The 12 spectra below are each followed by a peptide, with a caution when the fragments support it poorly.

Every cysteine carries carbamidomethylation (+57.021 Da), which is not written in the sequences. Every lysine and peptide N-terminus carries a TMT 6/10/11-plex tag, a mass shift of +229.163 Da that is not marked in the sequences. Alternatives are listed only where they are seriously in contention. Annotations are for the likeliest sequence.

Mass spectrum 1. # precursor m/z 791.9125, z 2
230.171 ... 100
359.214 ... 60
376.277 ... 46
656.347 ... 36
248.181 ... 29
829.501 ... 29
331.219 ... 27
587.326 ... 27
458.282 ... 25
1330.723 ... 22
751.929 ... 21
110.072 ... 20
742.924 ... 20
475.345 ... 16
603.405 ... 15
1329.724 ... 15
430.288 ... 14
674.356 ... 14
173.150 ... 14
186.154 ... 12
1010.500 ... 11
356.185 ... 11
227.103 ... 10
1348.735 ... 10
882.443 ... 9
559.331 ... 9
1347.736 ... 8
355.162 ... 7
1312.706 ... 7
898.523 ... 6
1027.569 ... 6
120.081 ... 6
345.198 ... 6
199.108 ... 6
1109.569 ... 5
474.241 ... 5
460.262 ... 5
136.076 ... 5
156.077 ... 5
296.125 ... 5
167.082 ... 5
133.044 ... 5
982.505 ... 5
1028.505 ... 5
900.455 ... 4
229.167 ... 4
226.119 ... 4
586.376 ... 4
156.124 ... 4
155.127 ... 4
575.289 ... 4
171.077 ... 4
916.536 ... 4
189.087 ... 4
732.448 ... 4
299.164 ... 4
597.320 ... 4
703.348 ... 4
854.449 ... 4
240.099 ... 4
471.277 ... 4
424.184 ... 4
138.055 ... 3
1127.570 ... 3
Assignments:
199.108 int PE-28
227.103 int PE
230.171 tag ion
331.219 a1
355.162 int PEQ
359.214 b1
376.277 y1
430.288 a2
458.282 b2
475.345 y2
559.331 a3
586.376 y3-17
587.326 b3
603.405 y3
656.347 b4-98
732.448 y4
742.924 p-98^2
829.501 y5
882.443 b6-98
898.523 y6-98
1010.500 b7-98
1027.569 y7-98
1109.569 b8-98
Top hit: EVQ(deam)S(ph)PEQVK - very high
Calculated mass: 1581.8057 Da
Matched intensity: 61%
Taxon: Mus musculus
Neutral mass: 1581.810 Da

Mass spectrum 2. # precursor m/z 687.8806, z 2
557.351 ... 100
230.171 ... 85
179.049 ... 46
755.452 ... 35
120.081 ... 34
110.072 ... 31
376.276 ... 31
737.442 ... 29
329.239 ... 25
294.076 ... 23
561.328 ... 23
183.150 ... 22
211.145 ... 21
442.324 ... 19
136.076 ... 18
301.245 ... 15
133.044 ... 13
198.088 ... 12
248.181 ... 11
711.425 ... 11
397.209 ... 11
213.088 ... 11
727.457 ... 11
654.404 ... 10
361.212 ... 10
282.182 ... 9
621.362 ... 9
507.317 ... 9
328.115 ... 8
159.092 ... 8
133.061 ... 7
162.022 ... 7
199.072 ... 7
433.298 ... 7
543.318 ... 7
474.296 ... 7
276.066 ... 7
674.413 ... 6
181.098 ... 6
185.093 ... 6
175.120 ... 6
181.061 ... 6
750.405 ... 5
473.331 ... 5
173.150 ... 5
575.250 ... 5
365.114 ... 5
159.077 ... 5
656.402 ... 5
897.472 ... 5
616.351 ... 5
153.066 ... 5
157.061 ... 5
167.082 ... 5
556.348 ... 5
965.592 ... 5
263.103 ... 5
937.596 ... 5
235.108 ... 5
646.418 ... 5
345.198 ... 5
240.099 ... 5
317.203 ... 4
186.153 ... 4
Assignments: nothing assigned
Top hit: none found
Neutral mass: 1373.747 Da

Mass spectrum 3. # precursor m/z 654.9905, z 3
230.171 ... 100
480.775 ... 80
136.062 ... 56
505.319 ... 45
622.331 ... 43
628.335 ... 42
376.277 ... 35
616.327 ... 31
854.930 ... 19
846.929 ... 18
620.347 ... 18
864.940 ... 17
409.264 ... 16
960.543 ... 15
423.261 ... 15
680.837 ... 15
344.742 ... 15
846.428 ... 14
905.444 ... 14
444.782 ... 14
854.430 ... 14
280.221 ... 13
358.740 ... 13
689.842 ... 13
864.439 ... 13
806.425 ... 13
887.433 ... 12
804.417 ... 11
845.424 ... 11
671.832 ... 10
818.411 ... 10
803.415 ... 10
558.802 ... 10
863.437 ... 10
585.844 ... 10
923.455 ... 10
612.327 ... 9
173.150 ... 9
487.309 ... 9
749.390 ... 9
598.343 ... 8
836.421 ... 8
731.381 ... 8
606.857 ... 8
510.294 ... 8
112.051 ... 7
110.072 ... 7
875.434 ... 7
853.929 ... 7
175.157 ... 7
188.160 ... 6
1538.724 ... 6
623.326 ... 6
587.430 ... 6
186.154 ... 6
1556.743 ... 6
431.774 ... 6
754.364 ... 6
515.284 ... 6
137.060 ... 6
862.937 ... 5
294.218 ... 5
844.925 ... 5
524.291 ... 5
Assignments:
230.171 tag ion
294.218 b1^2
358.740 b2^2
376.277 y1
423.261 b3^2
480.775 b4^2
487.309 y2-18
505.319 y2
515.284 b5-98^2
558.802 b6-98^2
587.430 b1
620.347 y3
622.331 p-98^3
623.326 b7-98^2
680.837 b8-98^2
731.381 y4-18
749.390 y4
818.411 y5-18
836.421 y5
905.444 y6-98
960.543 b4
Top hit: KEEDS(ph)SEDEK - moderate; else KEEDSS(ph)EDEK - very low
Too few site-determining ions to place the modification firmly.
Taxon: Mus musculus
Neutral mass: 1961.950 Da

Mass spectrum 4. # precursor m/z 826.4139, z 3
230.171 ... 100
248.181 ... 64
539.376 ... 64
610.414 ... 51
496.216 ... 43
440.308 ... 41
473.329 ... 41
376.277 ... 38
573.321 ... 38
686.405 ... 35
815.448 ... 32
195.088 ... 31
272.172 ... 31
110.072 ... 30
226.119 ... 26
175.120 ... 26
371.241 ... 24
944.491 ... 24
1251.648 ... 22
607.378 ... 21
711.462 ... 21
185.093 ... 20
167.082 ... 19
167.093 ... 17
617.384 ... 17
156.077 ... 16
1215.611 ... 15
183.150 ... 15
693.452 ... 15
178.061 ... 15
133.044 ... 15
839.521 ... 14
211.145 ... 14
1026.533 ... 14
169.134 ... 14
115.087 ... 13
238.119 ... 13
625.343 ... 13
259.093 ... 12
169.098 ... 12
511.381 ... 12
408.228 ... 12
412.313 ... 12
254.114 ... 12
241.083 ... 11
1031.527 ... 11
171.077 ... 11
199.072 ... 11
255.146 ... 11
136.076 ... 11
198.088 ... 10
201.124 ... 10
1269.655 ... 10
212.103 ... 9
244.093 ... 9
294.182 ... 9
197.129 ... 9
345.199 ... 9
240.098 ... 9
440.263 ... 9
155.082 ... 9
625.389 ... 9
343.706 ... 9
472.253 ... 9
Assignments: nothing assigned
Top hit: no peptide assigned
Neutral mass: 2476.220 Da

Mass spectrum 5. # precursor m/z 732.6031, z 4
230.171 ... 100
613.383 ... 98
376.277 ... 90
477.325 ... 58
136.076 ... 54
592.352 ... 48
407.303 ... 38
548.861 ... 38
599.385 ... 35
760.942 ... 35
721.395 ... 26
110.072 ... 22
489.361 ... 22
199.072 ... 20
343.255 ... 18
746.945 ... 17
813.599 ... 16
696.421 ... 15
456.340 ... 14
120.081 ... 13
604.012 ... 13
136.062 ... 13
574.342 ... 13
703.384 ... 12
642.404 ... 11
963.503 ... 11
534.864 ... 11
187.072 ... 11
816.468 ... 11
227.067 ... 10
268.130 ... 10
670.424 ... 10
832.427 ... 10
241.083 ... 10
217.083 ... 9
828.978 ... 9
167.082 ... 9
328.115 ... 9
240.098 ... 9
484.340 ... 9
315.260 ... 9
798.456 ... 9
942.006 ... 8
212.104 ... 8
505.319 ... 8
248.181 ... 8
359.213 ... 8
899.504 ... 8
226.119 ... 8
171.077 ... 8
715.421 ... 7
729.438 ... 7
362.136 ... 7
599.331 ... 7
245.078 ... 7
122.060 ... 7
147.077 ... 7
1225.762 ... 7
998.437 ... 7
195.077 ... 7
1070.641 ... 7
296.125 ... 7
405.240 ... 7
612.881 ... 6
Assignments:
136.076 immonium Y
187.072 int GE
199.072 int DT-18
217.083 int DT
227.067 int DE-18
230.171 tag ion
245.078 int DE
315.260 a1
343.255 b1
376.277 y1
407.303 b3^2
456.340 b2
477.325 y2
484.340 b5^2
548.861 b6^2
574.342 y3-18
592.352 y3
613.383 b7^2
696.421 b9-98^2
703.384 y4-18
721.395 y4
760.942 b10-98^2
813.599 b3
832.427 y5-18
1225.762 b7
Top hit: LLKPGEEPS(ph)EYT(ph)DEEDTK - moderate; else LLKPGEEPS(ph)EY(ph)TDEEDTK - very low
Too few site-determining ions to place the modification firmly.
Taxon: Mus musculus
Neutral mass: 2926.383 Da

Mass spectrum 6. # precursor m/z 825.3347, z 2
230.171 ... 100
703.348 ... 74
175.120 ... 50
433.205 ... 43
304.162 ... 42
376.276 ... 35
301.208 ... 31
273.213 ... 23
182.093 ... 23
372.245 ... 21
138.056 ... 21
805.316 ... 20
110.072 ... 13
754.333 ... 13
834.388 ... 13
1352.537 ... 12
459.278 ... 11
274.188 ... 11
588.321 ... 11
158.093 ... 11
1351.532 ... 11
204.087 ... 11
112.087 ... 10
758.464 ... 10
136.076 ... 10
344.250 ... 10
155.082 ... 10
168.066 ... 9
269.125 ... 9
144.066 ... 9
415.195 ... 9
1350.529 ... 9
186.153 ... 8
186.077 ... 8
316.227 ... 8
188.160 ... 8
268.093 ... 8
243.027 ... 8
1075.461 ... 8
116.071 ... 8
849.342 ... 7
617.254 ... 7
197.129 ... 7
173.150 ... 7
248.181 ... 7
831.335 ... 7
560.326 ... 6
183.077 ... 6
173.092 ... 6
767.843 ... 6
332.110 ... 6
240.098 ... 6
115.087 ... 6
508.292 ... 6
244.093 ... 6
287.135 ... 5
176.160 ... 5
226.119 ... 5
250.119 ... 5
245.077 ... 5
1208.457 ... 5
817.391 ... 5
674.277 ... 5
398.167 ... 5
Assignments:
112.087 immonium R-17
158.093 y1-17
175.120 y1
230.171 tag ion
245.077 int ED
273.213 a1
287.135 y2-17
301.208 b1
304.162 y2
332.110 int SED
344.250 a2
372.245 b2
415.195 y3-18
433.205 y3
459.278 b3
560.326 a4
588.321 b4
617.254 y5-98
703.348 b5
834.388 b6
849.342 y7-98
Top hit: AASEDMTS(ph)DEER - high; else AASEDMT(ph)SDEER - very low
Too few site-determining ions to place the modification firmly.
Calculated mass: 1648.6491 Da
Matched intensity: 55%
Taxon: Mus musculus
Neutral mass: 1648.655 Da

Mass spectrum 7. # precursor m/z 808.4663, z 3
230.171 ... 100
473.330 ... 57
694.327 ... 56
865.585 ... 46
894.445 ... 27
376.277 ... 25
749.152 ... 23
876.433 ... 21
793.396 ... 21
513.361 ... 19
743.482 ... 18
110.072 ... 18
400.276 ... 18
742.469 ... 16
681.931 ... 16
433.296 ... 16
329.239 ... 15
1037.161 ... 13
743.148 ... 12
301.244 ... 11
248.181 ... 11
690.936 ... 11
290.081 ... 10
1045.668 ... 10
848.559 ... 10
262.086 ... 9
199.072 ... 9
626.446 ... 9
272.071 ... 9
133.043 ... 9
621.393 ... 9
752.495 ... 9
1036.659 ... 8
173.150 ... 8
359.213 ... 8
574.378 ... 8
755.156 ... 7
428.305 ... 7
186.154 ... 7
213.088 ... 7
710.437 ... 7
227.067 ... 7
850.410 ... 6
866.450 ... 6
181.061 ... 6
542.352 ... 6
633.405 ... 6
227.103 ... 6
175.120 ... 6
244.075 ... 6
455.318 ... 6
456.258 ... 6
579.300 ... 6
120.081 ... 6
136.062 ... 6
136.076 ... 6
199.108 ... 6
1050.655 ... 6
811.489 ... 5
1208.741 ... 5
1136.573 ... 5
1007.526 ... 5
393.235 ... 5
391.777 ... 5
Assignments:
230.171 tag ion
301.244 a1
329.239 b1
376.277 y1
391.777 b5^2
400.276 b2
433.296 b6-98^2
455.318 y2-18
473.330 y2
513.361 b3
574.378 y3
626.446 b4
633.405 y8-98^2
681.931 y9-98^2
742.469 y5
811.489 y6-98
865.585 b6-98
Top hit: VAIIRT(ph)PPKS(ph)PATPK - very high
Calculated mass: 2422.3723 Da
Matched intensity: 44%
Taxon: Mus musculus
Neutral mass: 2422.377 Da

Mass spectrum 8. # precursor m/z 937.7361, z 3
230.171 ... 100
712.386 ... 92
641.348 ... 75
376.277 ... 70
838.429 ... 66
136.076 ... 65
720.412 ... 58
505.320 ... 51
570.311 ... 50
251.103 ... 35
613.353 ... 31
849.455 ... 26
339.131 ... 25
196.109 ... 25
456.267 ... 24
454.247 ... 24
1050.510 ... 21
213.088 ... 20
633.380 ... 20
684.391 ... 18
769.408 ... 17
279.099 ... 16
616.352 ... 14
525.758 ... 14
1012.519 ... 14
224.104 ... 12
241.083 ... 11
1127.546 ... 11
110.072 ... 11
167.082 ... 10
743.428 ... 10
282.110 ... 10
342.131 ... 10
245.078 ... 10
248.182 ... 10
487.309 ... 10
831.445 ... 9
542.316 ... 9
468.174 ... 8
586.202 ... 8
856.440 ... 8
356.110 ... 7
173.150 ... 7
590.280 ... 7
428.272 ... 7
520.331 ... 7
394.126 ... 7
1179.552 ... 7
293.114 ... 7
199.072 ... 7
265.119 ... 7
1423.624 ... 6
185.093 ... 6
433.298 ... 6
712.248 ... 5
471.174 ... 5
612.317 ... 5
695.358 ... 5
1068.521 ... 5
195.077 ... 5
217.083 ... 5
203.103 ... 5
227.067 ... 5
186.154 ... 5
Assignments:
136.076 immonium Y
185.093 int PD-28
199.072 int ES-18
213.088 int PD
217.083 int ES
227.067 int DE-18
230.171 tag ion
245.078 int DE
251.103 int DY-28
265.119 int YE-28
279.099 int DY
293.114 int YE
342.131 int PDE
376.277 y1
394.126 int DYD
428.272 a2
456.267 b2
471.174 int PDEE
487.309 y2-18
505.320 y2
542.316 a3
570.311 b3
586.202 int PDEED
613.353 a4
616.352 y3-17
633.380 y3
641.348 b4
684.391 a5
695.358 b5-17
712.386 b5
720.412 y4
769.408 b6
831.445 y5-18
838.429 b7-98
849.455 y5
1012.519 y6
1050.510 b9-98
1127.546 y7
1179.552 b10-98
1423.624 b12-98
Top hit: PENAAGS(ph)PDEEDYDYESQEK - very high
Calculated mass: 2810.1850 Da
Matched intensity: 81%
Taxon: Mus musculus
Neutral mass: 2810.186 Da

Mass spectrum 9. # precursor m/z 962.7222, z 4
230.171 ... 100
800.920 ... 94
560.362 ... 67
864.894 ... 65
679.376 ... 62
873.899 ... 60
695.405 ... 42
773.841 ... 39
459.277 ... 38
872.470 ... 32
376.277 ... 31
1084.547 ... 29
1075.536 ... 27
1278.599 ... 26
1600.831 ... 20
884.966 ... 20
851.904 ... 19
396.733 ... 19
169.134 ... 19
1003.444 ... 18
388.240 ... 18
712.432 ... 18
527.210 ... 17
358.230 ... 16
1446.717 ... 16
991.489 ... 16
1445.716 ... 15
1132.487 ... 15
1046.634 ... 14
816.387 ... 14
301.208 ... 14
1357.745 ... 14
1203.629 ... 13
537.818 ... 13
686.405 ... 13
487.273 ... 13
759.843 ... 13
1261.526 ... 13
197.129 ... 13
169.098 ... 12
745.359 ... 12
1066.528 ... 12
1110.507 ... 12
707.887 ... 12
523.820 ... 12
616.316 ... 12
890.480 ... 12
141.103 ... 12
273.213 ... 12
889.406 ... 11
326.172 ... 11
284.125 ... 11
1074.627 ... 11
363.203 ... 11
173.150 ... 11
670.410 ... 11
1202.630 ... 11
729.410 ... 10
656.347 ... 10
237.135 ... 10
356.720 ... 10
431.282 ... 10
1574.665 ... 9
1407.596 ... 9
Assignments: nothing assigned
Top hit: unassigned
Neutral mass: 3846.860 Da

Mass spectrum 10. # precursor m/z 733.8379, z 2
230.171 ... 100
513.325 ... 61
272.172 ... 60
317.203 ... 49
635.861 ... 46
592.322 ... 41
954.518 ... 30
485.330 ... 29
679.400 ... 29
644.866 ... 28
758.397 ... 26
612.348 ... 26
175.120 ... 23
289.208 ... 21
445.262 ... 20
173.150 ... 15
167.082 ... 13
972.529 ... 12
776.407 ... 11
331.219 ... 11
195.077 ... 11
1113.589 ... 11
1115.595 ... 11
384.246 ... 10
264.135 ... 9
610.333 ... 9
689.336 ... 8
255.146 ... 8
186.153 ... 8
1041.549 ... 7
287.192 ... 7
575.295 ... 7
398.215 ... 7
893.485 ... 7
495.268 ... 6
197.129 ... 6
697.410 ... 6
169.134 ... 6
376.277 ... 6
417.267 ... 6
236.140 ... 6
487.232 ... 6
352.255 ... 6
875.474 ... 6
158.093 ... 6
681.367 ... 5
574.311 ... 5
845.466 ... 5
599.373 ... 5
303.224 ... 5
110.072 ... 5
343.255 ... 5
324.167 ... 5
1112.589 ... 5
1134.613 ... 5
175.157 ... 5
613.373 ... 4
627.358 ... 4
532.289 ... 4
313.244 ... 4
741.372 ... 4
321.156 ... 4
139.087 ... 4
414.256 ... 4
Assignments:
158.093 y1-17
175.120 y1
230.171 tag ion
255.146 y2-17
272.172 y2
289.208 a1
317.203 b1
398.215 y4-98
414.256 b2
485.330 a3
495.268 y5-98
513.325 b3
592.322 y6-98
679.400 b5-98
Top hit: SPVPS(ph)PPGS(ph)PR - very high
Calculated mass: 1465.6571 Da
Matched intensity: 48%
Taxon: Mus musculus
Neutral mass: 1465.661 Da

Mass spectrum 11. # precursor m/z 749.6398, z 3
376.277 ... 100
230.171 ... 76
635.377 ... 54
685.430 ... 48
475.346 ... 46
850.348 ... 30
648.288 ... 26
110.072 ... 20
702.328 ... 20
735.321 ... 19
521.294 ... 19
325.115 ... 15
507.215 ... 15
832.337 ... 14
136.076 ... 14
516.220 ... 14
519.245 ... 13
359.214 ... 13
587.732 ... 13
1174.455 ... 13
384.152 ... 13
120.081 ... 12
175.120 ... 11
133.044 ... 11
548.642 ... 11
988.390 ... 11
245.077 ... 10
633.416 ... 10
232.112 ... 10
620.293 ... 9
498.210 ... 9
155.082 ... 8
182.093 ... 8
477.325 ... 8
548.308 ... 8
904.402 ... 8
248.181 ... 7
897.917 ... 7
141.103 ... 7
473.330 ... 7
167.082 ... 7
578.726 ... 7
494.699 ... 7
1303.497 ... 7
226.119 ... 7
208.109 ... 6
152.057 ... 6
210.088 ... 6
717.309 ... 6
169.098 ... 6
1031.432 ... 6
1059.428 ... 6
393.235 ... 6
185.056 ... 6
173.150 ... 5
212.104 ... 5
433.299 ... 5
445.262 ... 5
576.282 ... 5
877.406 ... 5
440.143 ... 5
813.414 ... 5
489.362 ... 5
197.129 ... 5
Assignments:
133.044 immonium C(cam)
230.171 tag ion
359.214 b1
376.277 y1
475.346 y2
519.245 b2
620.293 a3
635.377 y3
648.288 b3
717.309 b4-18
735.321 b4
832.337 b5-18
850.348 b5
Top hit: ECESDS(ph)S(ph)ADELCVK - very high
Calculated mass: 2245.8927 Da
Matched intensity: 46%
Taxon: Mus musculus
Neutral mass: 2245.898 Da

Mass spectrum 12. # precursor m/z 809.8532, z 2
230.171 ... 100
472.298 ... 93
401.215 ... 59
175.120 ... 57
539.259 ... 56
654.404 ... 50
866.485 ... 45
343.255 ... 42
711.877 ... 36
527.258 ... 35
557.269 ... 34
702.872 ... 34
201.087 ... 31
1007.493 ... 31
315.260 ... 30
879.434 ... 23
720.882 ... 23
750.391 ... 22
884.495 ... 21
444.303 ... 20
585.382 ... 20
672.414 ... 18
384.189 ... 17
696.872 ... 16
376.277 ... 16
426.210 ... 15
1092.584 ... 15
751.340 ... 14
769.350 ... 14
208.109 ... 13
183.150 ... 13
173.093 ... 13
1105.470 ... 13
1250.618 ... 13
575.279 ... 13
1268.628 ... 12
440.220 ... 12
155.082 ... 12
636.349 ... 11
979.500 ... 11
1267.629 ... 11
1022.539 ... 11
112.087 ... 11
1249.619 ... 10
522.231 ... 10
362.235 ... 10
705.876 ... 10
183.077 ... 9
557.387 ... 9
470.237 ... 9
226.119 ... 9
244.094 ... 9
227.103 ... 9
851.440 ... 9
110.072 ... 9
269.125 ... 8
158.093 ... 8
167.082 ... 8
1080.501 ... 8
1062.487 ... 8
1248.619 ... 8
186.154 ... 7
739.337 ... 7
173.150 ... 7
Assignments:
112.087 immonium R-17
158.093 y1-17
175.120 y1
230.171 tag ion
315.260 a1
343.255 b1
384.189 y3-17
401.215 y3
444.303 a2
470.237 y4-98
472.298 b2
557.269 y5-98
557.387 a3
585.382 b3
654.404 b4-98
769.350 y7-98
866.485 b6-98
Top hit: LEIS(ph)PDSS(ph)PER - high
Calculated mass: 1617.6891 Da
Matched intensity: 46%
Taxon: Mus musculus
Neutral mass: 1617.692 Da

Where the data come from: The biological material was derived from Mus musculus. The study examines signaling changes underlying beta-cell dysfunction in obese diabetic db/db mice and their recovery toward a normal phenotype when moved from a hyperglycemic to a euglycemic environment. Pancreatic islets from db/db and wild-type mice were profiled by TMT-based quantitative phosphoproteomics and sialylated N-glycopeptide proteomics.